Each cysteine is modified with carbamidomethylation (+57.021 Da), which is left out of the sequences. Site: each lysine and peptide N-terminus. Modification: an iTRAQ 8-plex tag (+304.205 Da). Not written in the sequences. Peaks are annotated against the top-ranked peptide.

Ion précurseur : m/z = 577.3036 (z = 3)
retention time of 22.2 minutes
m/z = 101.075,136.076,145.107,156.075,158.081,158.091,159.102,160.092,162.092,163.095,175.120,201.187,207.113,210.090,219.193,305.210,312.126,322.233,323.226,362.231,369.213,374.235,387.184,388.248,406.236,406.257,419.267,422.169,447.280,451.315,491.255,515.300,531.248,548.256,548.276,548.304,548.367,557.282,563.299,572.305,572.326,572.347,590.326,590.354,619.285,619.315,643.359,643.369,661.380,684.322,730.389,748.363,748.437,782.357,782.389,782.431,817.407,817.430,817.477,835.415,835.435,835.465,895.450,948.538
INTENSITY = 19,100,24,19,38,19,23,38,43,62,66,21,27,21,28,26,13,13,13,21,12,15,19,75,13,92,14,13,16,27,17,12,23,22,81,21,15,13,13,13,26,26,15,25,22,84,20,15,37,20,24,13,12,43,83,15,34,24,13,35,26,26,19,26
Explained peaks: y1 +R at 175.120, y4 +STQ at 491.255, y5 +G at 548.276, y6 +A at 619.315, y7 +Y at 782.389, y8 +L at 895.450, b1 +T at 406.257, b3 +PS at 590.354, b4 +A at 661.380, b6 +SS at 835.435, b7 +L at 948.538, y1-NH3 at 158.091, y5-NH3 at 531.248, b3-H2O at 572.326, b4-H2O at 643.369, b6-H2O at 817.430, imm. Y at 136.076, whole tag at 305.210
Candidate: TPSASSLYAGSTQR
How sure: very strong
Formula: C66[13C]7H120N21[15N]O26
Monoisotopic mass: 1728.8949 Da
Mass error: -3.4 ppm
Cleavages seen: 9 of 13
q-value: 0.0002
Neutral mass: 1728.889 Da

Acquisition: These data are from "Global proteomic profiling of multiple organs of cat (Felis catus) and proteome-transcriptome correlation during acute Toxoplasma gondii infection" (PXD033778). The biological source of the sample is Felis catus. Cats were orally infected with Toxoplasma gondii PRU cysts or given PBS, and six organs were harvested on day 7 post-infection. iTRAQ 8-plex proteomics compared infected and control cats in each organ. The sample: time: 7 days post-infection. Enzymatic digestion was performed using trypsin. Which instrument? TripleTOF 5600.